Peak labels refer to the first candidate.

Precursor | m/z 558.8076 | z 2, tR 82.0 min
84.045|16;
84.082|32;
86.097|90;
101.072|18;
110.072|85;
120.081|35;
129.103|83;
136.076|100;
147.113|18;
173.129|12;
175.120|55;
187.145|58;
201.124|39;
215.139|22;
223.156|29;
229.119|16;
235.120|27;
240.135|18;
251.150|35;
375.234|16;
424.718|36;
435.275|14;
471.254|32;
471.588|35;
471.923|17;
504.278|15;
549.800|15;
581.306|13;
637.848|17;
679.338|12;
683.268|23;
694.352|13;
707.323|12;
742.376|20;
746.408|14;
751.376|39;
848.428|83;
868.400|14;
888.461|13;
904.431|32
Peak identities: 84.05 = Imm-E-H2O | 86.10 = Imm-L/I | 175.12 = y(1) | 375.23 = y(3) | 504.28 = y(4) | 549.80 = parent-H2O 2+ | 742.38 = b(6) | 746.41 = y(6)
Assignment: (ac)-ATRLEEVTR [confident]
Chemical formula: C46H81N15O17; Calculated mass: 1115.5935 Da; Share of listed intensity explained: 19%; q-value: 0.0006; From protein: Gamma-taxilin (Txlng, Q8BHN1); Residues: 2-10; Taxon: Mus musculus; Precursor neutral mass: 1115.601 Da

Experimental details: The sample originates from Mus musculus. The proteins were cleaved with trypsin. Precursors were fragmented using HCD; instrument: Q Exactive Plus.